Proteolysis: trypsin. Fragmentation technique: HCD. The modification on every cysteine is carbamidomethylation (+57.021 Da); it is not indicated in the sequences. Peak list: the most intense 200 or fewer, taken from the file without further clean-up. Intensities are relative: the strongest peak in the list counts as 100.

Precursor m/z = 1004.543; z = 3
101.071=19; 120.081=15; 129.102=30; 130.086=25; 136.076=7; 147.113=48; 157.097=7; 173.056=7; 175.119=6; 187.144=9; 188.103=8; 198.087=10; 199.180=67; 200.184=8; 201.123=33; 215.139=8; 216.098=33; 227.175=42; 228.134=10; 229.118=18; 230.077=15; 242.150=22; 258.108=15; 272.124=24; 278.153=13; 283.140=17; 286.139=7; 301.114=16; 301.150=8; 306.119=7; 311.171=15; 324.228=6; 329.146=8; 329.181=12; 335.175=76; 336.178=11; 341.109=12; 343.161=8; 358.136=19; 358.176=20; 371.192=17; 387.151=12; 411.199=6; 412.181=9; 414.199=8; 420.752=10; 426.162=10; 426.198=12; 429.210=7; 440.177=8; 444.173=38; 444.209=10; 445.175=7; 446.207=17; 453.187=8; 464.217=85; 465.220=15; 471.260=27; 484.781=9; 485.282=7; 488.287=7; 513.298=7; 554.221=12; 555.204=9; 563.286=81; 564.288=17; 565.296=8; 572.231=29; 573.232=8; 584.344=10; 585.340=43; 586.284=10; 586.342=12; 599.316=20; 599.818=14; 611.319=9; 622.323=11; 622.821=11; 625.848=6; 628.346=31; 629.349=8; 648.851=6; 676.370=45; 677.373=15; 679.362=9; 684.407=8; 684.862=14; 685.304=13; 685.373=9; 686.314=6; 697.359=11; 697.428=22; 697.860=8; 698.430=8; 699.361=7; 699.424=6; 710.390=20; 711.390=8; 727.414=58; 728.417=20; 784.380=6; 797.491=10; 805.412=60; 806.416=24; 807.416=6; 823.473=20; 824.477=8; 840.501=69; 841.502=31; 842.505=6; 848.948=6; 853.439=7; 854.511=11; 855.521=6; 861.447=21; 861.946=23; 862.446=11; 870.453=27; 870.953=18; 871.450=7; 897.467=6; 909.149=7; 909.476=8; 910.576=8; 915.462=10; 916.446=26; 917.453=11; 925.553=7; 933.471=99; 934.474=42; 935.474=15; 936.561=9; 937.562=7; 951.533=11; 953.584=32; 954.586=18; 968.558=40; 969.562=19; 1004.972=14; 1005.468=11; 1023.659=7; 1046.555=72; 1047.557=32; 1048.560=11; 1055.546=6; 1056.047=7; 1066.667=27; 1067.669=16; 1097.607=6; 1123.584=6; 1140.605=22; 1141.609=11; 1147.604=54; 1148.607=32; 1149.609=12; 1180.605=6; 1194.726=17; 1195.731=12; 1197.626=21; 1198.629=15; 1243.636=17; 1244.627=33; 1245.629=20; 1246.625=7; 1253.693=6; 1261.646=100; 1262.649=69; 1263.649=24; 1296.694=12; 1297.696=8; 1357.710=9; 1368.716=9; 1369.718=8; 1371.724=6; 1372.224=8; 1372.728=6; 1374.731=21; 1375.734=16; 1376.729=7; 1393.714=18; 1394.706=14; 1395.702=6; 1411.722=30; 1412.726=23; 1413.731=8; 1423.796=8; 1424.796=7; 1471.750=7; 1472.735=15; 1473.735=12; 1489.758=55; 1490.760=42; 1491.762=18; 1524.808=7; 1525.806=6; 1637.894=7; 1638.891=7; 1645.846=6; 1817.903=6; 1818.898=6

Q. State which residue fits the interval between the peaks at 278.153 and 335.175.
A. The observed gap, 57.022, agrees with the residue mass of glycine (G), 57.021.

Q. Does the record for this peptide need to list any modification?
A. Yes, the peptide has citrullination on R7.

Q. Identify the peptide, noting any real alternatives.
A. LLPPYLR(cit)VIQGDGVDINTLQEIVEGMK
Confidence: near certain

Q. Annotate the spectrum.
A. 101.071 = immonium Q, 129.102 = y1-H2O, 130.086 = y1-NH3, 136.076 = immonium Y, 147.113 = y1, 157.097 = int GV, 173.056 = int GD, 187.144 = int TL-CO, 188.103 = int NT-CO, 198.087 = int NT-H2O, 199.180 = a2, 200.184 = a2 13C, 201.123 = int DI-CO, 215.139 = int TL, 216.098 = int NT, 227.175 = b2, 228.134 = int IN, 229.118 = int DI, 230.077 = int GDG, 242.150 = int IQ, 258.108 = int QE, 272.124 = int DGV, 278.153 = y2, 286.139 = int VEG, 301.114 = int QGD, 311.171 = int INT-H2O, 324.228 = b3, 329.146 = int GDGV, 329.181 = int INT, 335.175 = y3, 336.178 = y3 13C, 343.161 = int DIN, 358.136 = int QGDG, 358.176 = int PPY, 371.192 = int LQE, 387.151 = int DGVD, 414.199 = int IQGD, 444.209 = int DINT, 446.207 = y4-H2O, 464.217 = y4, 465.220 = y4 13C, 471.260 = int LPPY, 563.286 = y5, 564.288 = y5 13C, 565.296 = y5 13C2, 584.344 = b5, 622.323 = y11-H2O(2+), 622.821 = y11-H2O(2+) 13C, 628.346 = int PPYLR(cit), 629.349 = int PPYLR(cit) 13C, 676.370 = y6, 677.373 = y6 13C, 679.362 = y12-NH3(2+), 697.428 = b6, 698.430 = b6 13C, 727.414 = int PPYLR(cit)V, 728.417 = int PPYLR(cit)V 13C, 805.412 = y7, 806.416 = y7 13C, 807.416 = y7 13C2, 854.511 = b7, 855.521 = b7 13C, 915.462 = y8-H2O, 916.446 = y8-NH3, 917.453 = y8-NH3 13C, 933.471 = y8, 934.474 = y8 13C, 935.474 = y8 13C2, 936.561 = b8-NH3, 937.562 = b8-NH3 13C, 953.584 = b8, 954.586 = b8 13C, 1046.555 = y9, 1047.557 = y9 13C, 1048.560 = y9 13C2, 1066.667 = b9, 1067.669 = b9 13C, 1147.604 = y10, 1148.607 = y10 13C, 1149.609 = y10 13C2, 1194.726 = b10, 1195.731 = b10 13C, 1243.636 = y11-H2O, 1244.627 = y11-NH3, 1245.629 = y11-NH3 13C, 1246.625 = y11-NH3 13C2, 1261.646 = y11, 1262.649 = y11 13C, 1263.649 = y11 13C2, 1357.710 = y12-NH3, 1374.731 = y12, 1375.734 = y12 13C, 1376.729 = y12 13C2, 1423.796 = b13, 1424.796 = b13 13C, 1471.750 = y13-H2O, 1472.735 = y13-NH3, 1473.735 = y13-NH3 13C, 1489.758 = y13, 1490.760 = y13 13C, 1491.762 = y13 13C2, 1637.894 = b15, 1638.891 = b15 13C, 1645.846 = y15, 1817.903 = y17, 1818.898 = y17 13C

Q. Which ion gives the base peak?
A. That's y11 at m/z 1261.646, in other words the last 11 residues (NTLQEIVEGMK), charge 1+.

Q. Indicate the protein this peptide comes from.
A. Nicotinamide phosphoribosyltransferase (NAMPT, P43490), residues 343 to 369.

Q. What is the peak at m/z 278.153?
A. The peak at m/z 278.153 is y2: the last 2 residues (MK), charge 1+.

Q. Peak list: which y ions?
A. y1, y2, y3, y4, y5, y6, y7, y8, y9, y10, y11, y12, y13, y15 and y17.